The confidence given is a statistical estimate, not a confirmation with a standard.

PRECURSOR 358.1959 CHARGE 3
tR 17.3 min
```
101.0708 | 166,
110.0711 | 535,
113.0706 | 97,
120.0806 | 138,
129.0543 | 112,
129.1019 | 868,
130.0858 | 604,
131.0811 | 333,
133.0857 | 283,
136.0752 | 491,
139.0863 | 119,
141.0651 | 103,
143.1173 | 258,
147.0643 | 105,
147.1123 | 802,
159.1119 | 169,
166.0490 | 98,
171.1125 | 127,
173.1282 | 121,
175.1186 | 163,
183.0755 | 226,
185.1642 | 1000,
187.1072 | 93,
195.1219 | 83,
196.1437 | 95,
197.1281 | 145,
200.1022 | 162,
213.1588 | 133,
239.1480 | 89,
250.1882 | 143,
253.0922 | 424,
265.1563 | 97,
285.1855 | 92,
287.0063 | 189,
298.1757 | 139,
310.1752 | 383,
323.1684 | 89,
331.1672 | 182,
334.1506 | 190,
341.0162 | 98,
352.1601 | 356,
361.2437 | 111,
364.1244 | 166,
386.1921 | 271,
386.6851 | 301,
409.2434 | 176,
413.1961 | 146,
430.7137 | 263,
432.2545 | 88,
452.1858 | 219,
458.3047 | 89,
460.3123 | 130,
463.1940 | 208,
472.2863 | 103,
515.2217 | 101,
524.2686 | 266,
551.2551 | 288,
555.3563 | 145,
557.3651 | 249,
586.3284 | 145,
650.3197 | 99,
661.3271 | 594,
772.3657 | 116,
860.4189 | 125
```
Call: LVAQHDVYK
P(correct): 99%
Chemical formula: C49H77N13O14
Calculated mass: 1071.5713 Da
Share of listed intensity explained: 62%
Bonds covered: 6 of 8
Residues the ladder does not order: L1-V2, A3-Q4
Explained peaks: 147.1123 = y_1, 310.1752 = y_2, 409.2434 = y_3, 524.2686 = y_4, 661.3271 = y_5, 331.1672 = y_5++, 860.4189 = y_7, 430.7137 = y_7++, 213.1588 = b_2, 129.1019 = y_1-H2O, 130.0858 = y_1-NH3, 772.3657 = y_6-NH3, 386.1921 = y_6-H2O++, 386.6851 = y_6-NH3++, 185.1642 = a_2, 143.1173 = internal VA-CO, 171.1125 = internal VA, 200.1022 = internal AQ, 253.0922 = internal HD, 352.1601 = internal HDV, 452.1858 = internal AQHD, 515.2217 = internal HDVY, 101.0708 = imm Q, 110.0711 = imm H, 136.0752 = imm Y

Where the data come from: Derived from Homo sapiens. Conditions of this sample: run type: fraction series; strain: MHCC97H; material: cells; health: hepatocellular carcinoma; method: Q Exactive, data-dependent LC-MS/MS. The peptide ions were fragmented by HCD.